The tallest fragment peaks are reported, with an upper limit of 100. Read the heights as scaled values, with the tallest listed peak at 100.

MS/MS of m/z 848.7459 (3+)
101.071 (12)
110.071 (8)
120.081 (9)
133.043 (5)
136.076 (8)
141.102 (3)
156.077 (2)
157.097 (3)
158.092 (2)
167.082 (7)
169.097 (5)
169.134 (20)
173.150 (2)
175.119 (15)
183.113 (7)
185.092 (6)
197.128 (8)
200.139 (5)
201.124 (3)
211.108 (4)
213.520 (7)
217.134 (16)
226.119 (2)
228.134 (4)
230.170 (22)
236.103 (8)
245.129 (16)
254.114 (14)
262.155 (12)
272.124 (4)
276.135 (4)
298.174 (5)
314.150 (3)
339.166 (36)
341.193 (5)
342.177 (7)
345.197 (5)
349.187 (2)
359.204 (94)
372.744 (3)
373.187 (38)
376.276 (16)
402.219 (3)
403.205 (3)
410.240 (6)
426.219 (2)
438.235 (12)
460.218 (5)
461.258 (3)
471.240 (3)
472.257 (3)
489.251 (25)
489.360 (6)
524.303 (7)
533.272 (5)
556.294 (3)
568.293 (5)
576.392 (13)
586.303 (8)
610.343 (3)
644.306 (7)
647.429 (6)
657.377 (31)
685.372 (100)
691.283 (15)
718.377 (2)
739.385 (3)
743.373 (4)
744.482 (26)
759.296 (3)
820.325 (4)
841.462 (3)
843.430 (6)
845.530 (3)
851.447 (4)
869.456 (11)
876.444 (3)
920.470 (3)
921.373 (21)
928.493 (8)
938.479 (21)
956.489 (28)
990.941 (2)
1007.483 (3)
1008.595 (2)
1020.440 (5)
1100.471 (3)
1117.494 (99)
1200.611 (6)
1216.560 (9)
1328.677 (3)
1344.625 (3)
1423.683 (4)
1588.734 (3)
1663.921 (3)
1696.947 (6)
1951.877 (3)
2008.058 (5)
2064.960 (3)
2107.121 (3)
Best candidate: [+229.1629]-DGSPVPSSPFQVPVTEGC[+57.0215]DPSR
Posterior probability: 99%
Close rivals: none in contention
PTMs: a TMT 6/10/11-plex tag on the N-terminus and carbamidomethylation on C18 | Elemental formula: C106[13C]4H171N28[15N]O38S | Calculated monoisotopic mass: 2543.2165 Da | Error: -0.3 ppm | Share of listed intensity explained: 74% | Bond coverage: 16 of 21 | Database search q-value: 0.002 | Taxon: Homo sapiens | Neutral mass: 2543.216 Da
Assignments:
101.07 Imm-Q
120.08 Imm-F
133.04 Imm-C(cam)
157.10 int(SP-CO)
158.09 y1-NH3
167.08 int(SP-H2O)
169.13 int(PV-CO)
175.12 y1
183.11 int(VT-H2O)
185.09 int(SP)
197.13 int(PV)
200.14 int(QV-CO)
201.12 int(VT)
217.13 int(PF-CO)
228.13 int(QV)
230.17 cleaved tag
245.13 int(PF)
254.11 int(PSS-H2O)
272.12 int(PSS)
276.14 int(FQ)
298.17 int(PVT)
341.19 y3-H2O
342.18 y3-NH3
345.20 b1
359.20 y3
373.19 int(PFQ)
402.22 b2
460.22 int(SPFQ)
461.26 a3
471.24 b3-H2O
472.26 int(PFQV)
489.25 b3
568.29 b4-H2O
586.30 b4
644.31 int(PSSPFQ)
657.38 a5
685.37 b5
691.28 y6
820.33 y7
841.46 a7
851.45 b7-H2O
869.46 b7
921.37 y8
928.49 a8
938.48 b8-H2O
956.49 b8
1020.44 y9
1100.47 y10-NH3
1117.49 y10
1200.61 b10
1216.56 y11
1328.68 b11
1344.63 y12
1588.73 y14

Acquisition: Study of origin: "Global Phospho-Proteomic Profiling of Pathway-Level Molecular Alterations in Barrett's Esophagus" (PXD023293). The sample was obtained from Homo sapiens. Sample conditions: material: esophageal biopsy; multiplexed: Barrett's esophagus, paired adjacent normal and non-Barrett's control biopsies. The digest was prepared with trypsin. The mass spectrometer used for acquisition was Q Exactive HF-X. Fragments with a clear isotope pattern were recalculated as singly charged ions.